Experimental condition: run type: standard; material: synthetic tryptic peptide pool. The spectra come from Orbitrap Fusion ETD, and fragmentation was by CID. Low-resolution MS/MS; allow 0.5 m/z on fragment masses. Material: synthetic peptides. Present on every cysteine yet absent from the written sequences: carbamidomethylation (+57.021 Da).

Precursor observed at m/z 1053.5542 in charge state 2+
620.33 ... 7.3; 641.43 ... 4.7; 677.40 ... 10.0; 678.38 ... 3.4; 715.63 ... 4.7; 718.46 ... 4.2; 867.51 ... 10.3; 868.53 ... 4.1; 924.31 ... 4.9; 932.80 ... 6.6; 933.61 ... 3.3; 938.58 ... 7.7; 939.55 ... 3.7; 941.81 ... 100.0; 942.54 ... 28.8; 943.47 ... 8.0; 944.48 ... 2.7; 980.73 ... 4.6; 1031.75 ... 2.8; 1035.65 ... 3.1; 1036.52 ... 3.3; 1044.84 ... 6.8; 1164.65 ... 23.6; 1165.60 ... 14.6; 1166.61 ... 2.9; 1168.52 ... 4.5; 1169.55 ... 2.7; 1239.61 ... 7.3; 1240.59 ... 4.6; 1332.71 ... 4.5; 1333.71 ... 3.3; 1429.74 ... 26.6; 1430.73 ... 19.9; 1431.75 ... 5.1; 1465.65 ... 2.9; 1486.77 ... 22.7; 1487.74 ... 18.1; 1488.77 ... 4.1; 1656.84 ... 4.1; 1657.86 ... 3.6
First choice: SHPQGLGPPAPEAPELGGPGLK (firm, 99%)
Molecular formula: C94H148N26O29 | Precursor mass error: +1.6 ppm | Order not shown by the fragments: S1-H2, P3-Q4, G5-L6, P9-A10, P11-E12, P14-E15, L16-K22
Annotation: 941.81 (y20^2+); 942.54 (b10); 1429.74 (y15); 1164.65 (y12); 1486.77 (y16); 1430.73 (y15 isotope); 1487.74 (y16 isotope); 1165.60 (y12 isotope); 867.51 (y9); 677.40 (b7); 943.47 (b10 isotope); 938.58 (y10); 620.33 (b6); 1239.61 (b13); 641.43 (y7); 715.63 (y15^2+); 1240.59 (b13 isotope); 1168.52 (b12); 1332.71 (y14); 868.53 (y9 isotope); 1656.84 (y18); 939.55 (y10 isotope); 1657.86 (y18 isotope); 678.38 (b7 isotope); 1333.71 (y14 isotope); 1465.65 (b15); 1169.55 (b12 isotope)